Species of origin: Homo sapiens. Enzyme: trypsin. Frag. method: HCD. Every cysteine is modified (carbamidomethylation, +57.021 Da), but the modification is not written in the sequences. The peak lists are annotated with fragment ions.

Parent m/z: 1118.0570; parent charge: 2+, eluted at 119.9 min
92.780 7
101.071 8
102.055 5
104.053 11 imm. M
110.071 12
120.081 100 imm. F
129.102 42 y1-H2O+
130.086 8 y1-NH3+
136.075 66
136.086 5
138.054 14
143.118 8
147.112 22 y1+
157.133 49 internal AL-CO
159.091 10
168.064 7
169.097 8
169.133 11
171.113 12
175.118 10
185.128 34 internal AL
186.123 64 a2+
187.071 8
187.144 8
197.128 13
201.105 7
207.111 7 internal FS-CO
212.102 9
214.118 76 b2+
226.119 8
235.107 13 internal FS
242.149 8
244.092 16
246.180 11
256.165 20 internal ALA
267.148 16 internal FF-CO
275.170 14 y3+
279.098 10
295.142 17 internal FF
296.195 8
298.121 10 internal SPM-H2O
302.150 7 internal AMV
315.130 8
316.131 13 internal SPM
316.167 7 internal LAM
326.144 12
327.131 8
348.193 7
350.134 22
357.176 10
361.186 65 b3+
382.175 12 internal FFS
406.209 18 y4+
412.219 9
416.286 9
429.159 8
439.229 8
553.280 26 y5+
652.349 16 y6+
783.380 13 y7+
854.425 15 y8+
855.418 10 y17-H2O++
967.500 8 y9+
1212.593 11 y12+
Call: NVFFSPMSISSALAMVFMGAK (prob. 0.99)
Elemental formula: C102H159N23O27S3
Calculated monoisotopic mass: 2234.0938 Da
Error: +2.5 ppm
Share of listed intensity explained: 65%
Protein match: Serpin B8 (SERPINB8, P50452)
Protein positions: 27-47
Protein's organism: Homo sapiens
Observed mass: 2234.099 Da